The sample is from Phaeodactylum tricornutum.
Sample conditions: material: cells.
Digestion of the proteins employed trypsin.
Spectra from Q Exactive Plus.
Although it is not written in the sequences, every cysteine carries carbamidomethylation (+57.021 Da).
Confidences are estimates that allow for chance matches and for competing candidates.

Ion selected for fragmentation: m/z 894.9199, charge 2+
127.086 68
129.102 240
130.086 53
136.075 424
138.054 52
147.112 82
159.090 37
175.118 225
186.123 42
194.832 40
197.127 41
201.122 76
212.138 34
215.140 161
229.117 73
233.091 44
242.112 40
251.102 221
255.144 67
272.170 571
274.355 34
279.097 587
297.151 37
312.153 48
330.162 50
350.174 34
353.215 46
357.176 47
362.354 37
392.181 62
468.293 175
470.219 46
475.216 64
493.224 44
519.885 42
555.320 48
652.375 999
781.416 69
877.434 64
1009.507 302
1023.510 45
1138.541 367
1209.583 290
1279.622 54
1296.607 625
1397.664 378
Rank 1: YDITSAENNEPSPVPR
Match confidence: 99%
Matched intensity: 83%; Bond coverage: 12 of 15; Protein match: PDZ domain-containing protein (PTTT1_LOCUS23569, A0A8J9X508); Location: 717-732; Species: Phaeodactylum tricornutum; Measured neutral mass: 1787.825 Da; Residues whose order the peaks leave open: Y1-D2, P13-V14
Fragment annotation:
175.118  y1
272.170  y2
468.293  y4
555.320  y5
652.375  y6
781.416  y7
1009.507  y9
1138.541  y10
1209.583  y11
1296.607  y12
1397.664  y13
279.097  b2
392.181  b3
493.224  b4
255.144  y2-NH3
475.216  b4-H2O
251.102  a2
197.127  int(PV)
201.122  int(DI-CO)
215.140  int(IT)
229.117  int(DI)
312.153  int(DIT-H2O)
330.162  int(DIT)
136.075  imm(Y)